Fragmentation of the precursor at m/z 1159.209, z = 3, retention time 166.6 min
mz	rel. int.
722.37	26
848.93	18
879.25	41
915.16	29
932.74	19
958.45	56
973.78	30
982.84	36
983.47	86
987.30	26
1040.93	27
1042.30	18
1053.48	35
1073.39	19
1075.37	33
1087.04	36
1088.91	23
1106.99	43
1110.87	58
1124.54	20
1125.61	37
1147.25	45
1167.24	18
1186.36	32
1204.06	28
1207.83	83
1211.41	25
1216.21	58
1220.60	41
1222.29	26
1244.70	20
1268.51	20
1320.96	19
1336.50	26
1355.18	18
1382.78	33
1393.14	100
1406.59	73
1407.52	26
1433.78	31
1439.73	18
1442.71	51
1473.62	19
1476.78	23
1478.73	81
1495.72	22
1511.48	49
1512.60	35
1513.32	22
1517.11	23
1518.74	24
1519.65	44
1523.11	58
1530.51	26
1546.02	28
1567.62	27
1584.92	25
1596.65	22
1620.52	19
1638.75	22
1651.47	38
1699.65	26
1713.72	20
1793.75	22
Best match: (+229.16)-EGTFC(+57.02)QTASGQDGSGPFLADFN(+0.98)GFSHLELR
How sure: very likely
Calculated monoisotopic mass: 3474.5989 Da; Matched intensity: 30%; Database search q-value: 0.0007; Source protein: Agrin (AGRN, O00468); Protein positions: 1620-1649; Species: Homo sapiens; Measured neutral mass: 3474.605 Da; Order taken from the database: E1-T3, F4-T7, G13-F17, A19-D20, G23-H26, L27-L29
Fragment annotation:
- 983.47: y18²⁺
- 1406.59: y12
- 958.45: y8
- 1511.48: b12
- 1519.65: y13
- 1220.60: y10
- 1651.47: b29²⁺
- 1512.60: b12 M+1
- 1053.48: b7
- 1040.93: y19²⁺
- 987.30: y27³⁺
- 1407.52: y12 M+1
- 1530.51: y28²⁺ or b27²⁺
- 1211.41: b9
- 1268.51: b10
- 1124.54: b8
- 1473.62: b26²⁺
- 1073.39: y9

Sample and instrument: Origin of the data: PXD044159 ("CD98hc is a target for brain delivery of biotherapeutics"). Sample species: Homo sapiens. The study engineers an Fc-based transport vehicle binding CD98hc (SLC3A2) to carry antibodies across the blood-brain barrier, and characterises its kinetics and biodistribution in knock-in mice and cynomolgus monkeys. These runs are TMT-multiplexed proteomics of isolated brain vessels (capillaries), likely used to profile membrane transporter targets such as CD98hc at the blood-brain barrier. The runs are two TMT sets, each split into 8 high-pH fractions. Brain capillaries lysed in DDM buffer, sonicated, reduced/alkylated, TCA-precipitated, LysC/trypsin digested, TMT 10-plex labelled, pooled, high-pH reversed-phase fractionated into 8 fractions; LC-MS2/MS3 on Orbitrap Fusion. Protease for the digest: trypsin. Fragmentation: CID; instrument: Orbitrap Fusion. Fragments were measured at unit resolution, so match them within 0.5 m/z.